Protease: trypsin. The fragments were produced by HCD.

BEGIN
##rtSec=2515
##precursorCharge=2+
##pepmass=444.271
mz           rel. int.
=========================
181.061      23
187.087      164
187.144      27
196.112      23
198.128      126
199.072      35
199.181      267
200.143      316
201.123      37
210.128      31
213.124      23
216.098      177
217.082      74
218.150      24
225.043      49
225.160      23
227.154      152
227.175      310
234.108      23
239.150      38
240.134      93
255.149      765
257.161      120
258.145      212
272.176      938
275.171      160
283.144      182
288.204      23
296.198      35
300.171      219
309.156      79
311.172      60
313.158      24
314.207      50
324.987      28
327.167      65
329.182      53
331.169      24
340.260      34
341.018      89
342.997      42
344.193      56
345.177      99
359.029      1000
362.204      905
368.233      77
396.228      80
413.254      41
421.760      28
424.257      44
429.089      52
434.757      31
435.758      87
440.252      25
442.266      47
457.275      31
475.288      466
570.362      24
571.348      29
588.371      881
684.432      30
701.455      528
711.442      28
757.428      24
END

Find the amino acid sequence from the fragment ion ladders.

Since the precursor at m/z 444.271 has charge 2+, its neutral mass is 886.527 Da.

y ladder as read from the C-terminus, with water plus a proton (19.018) as the base:
y2 275.171: +256.153 = possibly K + Q
y3 362.204: +87.033 = S
y4 475.288: +113.084 = L/I
y5 588.371: +113.083 = L/I
y6 701.455: +113.084 = L/I
Subtract the last y ion from the whole peptide (MH+): 186.08 = W

b series read N-terminus first; origin at a proton (1.007):
b2 300.171: +299.164 = possibly L/I + W
b3 413.254: +113.083 = L/I

Reading, N- to C-terminus: WLLLS<gap 256.153> (unresolved stretches are given as masses). L = Leu or Ile.

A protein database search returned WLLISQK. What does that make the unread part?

The gap of 256.153 is QK, calculated 256.154.
The whole peptide comes to 886.528 Da, against 886.527 measured.

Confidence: 0.99
Matched peaks: 275.17 y(2) +QK; 362.20 y(3) +S; 475.29 y(4) +I; 588.37 y(5) +L; 701.46 y(6) +L; 300.17 b(2) +WL; 413.25 b(3) +L; 257.16 y(2)-H2O; 258.15 y(2)-NH3; 344.19 y(3)-H2O; 345.18 y(3)-NH3; 457.28 y(4)-H2O; 570.36 y(5)-H2O; 571.35 y(5)-NH3; 684.43 y(6)-NH3; 272.18 a(2); 435.76 precursor-NH3++; 199.18 internal LL-CO; 201.12 internal IS; 216.10 internal SQ; 227.18 internal LL; 296.20 internal LIS-H2O; 311.17 internal ISQ-H2O; 314.21 internal LIS; 329.18 internal ISQ; 340.26 internal LLI; 442.27 internal LISQ